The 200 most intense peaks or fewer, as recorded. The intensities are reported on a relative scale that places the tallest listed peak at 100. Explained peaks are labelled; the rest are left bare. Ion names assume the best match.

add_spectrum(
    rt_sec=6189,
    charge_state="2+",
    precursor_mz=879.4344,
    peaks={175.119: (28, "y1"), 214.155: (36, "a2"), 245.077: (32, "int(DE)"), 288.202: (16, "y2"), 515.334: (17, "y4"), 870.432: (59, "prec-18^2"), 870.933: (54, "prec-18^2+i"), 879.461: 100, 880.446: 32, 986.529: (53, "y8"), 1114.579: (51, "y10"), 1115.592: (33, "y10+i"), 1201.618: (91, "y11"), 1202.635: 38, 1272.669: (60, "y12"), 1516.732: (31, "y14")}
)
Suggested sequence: QLDEASGANDEIVQLR, probability 0.99
Modified residues: none; Formula: C72H120N22O29; Precursor mass error: -2.8 ppm; Cleavages seen: 8 of 15; Protein match: Citron Rho-interacting kinase (CIT, O14578); Protein's organism: Homo sapiens; Measured neutral mass: 1756.854 Da; Residues whose order the peaks leave open: Q1-L2, D3-E4, G7-A8, N9-I12, V13-Q14

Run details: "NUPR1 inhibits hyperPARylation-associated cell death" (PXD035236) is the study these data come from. Species sampled: Homo sapiens. Sample conditions: strain: MiaPaCa-2; material: cell lysate immunoprecipitate; genotype: Flag-NUPR1 overexpression; treatment: control (complete DMEM); time: 24 h; extract: anti-Flag immunoprecipitation. Protease for the digest: trypsin. Instrument used: Q Exactive Plus. Fragmentation used: HCD.